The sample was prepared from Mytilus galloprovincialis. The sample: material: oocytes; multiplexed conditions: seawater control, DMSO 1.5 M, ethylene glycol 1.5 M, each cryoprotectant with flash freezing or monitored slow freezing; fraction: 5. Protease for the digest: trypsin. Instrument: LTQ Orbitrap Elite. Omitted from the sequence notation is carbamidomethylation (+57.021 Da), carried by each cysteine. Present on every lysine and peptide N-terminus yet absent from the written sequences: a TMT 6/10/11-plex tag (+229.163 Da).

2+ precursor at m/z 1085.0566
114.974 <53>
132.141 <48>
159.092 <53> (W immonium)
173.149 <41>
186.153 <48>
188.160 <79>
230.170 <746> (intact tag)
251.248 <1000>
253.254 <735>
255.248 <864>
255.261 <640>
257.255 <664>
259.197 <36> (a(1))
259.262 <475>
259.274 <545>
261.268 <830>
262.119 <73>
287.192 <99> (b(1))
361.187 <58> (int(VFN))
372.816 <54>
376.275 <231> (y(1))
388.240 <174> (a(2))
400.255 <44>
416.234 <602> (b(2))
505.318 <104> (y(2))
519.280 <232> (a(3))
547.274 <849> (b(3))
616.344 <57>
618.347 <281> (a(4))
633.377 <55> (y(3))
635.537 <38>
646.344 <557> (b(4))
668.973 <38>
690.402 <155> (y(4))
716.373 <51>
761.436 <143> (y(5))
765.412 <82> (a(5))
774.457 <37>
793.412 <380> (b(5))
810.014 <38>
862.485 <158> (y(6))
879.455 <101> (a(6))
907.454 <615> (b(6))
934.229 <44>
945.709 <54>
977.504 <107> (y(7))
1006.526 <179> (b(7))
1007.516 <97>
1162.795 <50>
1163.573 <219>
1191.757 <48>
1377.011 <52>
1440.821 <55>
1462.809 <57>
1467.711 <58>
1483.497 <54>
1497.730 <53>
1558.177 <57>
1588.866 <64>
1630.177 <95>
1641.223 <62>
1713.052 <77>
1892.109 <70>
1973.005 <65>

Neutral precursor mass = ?
2168.099 Da = 2 × (m/z − 1.00728).

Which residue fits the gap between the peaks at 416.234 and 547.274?
For a gap of 131.040, the match is methionine (M), with residue mass 131.040.

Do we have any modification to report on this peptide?
No.

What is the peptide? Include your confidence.
1. GEMVFNVWDTAGQEK | 99%

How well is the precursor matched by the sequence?
Theory gives m/z 1085.0562; the error is then +0.4 ppm.